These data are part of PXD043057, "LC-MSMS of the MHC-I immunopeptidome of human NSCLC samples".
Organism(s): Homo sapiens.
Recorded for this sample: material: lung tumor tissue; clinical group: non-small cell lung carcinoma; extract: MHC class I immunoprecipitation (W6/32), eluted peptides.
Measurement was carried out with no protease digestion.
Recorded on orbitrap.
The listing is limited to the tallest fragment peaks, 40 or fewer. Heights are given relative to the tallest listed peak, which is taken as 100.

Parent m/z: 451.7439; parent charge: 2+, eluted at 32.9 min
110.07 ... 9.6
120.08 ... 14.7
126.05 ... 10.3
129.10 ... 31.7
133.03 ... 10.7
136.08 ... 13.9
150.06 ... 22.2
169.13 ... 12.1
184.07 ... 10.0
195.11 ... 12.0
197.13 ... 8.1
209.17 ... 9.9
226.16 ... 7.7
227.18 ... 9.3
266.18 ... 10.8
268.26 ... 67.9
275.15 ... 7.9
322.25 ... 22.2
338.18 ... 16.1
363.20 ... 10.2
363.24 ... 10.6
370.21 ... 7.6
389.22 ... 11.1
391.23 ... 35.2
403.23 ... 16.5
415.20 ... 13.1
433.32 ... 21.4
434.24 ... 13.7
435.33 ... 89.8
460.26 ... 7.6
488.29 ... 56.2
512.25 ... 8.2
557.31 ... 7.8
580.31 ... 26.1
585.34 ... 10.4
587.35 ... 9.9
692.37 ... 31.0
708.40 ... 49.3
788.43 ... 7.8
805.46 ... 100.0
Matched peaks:
* 150.06 = y1 +M
* 415.20 = y4 +PPA
* 512.25 = y5 +P
* 197.13 = b2 +VP
* 391.23 = b4 +PP
* 488.29 = b5 +P
* 585.34 = b6 +P
* 169.13 = a2
* 363.24 = a4
Assignment: VPPPPPPAM
Confidence in the match: 0.99
PTMs: none
Elemental formula: C43H67N9O10S
Calculated monoisotopic mass: 901.4732 Da
Error: +0.1 ppm
Matched intensity: 21%
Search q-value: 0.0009
Source protein: Cytoplasmic polyadenylation element-binding protein 2 (CPEB2, Q7Z5Q1)
Protein's organism: Homo sapiens